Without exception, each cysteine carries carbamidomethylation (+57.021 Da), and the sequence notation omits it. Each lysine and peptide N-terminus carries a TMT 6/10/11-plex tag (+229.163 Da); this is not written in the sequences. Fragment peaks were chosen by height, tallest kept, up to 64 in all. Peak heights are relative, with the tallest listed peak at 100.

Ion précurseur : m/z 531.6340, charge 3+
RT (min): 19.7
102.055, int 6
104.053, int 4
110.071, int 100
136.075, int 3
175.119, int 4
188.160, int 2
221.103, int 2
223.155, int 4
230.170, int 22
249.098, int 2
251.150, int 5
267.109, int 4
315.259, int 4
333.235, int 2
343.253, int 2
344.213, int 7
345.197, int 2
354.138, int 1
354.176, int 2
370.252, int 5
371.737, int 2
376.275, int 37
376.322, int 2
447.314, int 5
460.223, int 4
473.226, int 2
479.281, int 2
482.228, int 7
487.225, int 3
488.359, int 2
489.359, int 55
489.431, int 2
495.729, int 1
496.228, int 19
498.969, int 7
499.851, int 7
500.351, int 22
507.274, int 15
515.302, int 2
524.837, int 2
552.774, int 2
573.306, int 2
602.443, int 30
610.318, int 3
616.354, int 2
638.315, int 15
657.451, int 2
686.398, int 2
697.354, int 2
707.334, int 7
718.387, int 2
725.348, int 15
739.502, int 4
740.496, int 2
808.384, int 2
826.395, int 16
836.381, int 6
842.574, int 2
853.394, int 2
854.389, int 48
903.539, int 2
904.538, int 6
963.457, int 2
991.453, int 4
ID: NYMSEHLLK 0.99
Modifications: only the fixed ones
Molecular formula: C66[13C]8H119N15[15N]2O19S
Error: +0.2 ppm
Explained intensity: 80%
Bonds covered: 8 of 8
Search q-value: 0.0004
Observed mass: 1591.880 Da
Residues whose order the peaks leave open: none
Peak labels: imm. E 102.06, imm. M 104.05, imm. H 110.07, imm. Y 136.08, internal-HL-CO 223.16, whole tag 230.17, internal-EH-H2O 249.10, internal-HL 251.15, internal-EH 267.11, b(1) 344.21, internal-SEH 354.14, y(4) 2+ 370.25, y(1) 376.28, a(2) 479.28, b(6)-H2O 2+ 487.23, y(2) 489.36, b(6) 2+ 496.23, b(2) 507.27, b(7) 2+ 552.77, y(3) 602.44, a(3) 610.32, b(3) 638.32, a(4) 697.35, b(4)-H2O 707.33, b(4) 725.35, y(4) 739.50, a(5) 826.40, b(5)-H2O 836.38, b(5) 854.39, a(6) 963.46, b(6) 991.45

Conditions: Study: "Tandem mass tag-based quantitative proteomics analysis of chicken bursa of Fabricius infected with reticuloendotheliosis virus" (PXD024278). The biological material was derived from Gallus gallus. The sample: strain: specific-pathogen-free chicken; material: bursa of Fabricius; fraction: 5. Digestion protease: trypsin. Note that the data were acquired on Q Exactive Plus with HCD fragmentation.